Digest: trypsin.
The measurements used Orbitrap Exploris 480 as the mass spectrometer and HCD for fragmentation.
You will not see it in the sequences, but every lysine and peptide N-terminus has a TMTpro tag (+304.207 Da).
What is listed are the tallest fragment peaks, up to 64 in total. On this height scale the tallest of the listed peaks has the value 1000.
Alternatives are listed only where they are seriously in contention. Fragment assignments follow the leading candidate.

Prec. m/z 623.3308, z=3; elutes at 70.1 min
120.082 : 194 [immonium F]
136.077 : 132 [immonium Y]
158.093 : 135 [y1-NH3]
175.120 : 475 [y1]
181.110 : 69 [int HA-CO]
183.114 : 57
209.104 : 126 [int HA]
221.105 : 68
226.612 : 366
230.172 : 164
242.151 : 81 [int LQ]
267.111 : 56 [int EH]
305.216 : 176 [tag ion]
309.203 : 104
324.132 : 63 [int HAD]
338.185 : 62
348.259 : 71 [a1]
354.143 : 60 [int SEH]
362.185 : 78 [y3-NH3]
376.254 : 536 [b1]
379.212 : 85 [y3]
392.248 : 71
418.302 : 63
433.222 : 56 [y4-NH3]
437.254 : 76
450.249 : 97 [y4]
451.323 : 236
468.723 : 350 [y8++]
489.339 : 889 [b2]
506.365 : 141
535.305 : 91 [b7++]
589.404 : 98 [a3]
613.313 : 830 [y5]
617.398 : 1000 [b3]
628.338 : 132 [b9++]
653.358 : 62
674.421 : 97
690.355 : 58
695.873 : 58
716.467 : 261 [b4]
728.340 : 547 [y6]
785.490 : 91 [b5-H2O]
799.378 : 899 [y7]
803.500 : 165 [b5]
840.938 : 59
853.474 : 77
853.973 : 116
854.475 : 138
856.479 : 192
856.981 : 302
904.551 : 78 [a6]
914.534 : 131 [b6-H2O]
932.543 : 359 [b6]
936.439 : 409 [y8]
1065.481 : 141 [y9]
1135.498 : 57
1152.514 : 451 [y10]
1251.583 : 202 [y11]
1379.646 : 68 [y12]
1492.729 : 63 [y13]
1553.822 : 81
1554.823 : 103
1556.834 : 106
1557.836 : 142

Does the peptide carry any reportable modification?
No, none to report.

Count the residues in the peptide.
14 residues long.

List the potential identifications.
ALQVSEHADYAGFR
Confidence: very strong, 99%